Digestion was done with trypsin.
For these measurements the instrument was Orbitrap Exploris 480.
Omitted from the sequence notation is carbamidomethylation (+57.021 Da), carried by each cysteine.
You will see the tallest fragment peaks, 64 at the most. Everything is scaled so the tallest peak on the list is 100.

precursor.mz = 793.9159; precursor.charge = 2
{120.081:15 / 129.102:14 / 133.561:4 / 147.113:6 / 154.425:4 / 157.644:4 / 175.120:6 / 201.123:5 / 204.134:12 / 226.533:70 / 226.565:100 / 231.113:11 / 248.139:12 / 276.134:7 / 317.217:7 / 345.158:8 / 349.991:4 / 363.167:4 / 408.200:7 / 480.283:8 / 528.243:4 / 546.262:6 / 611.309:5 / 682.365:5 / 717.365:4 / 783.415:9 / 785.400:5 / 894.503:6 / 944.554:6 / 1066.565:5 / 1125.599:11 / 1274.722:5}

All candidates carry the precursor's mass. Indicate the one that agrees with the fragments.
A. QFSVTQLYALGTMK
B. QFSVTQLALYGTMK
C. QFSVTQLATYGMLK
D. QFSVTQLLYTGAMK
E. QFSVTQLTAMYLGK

The answer is E, QFSVTQLTAMYLGK.

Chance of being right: 0.99
Assigned peaks: 120.081 immonium F, 129.102 y1-H2O, 248.139 a2, 204.134 y2, 1125.599 y10, 783.415 y7, 480.283 y4, 345.158 b3-H2O, 317.217 y3, 276.134 b2, 147.113 y1, 546.262 b5-NH3, 682.365 y6, 785.400 prec-NH3(2+), 363.167 b3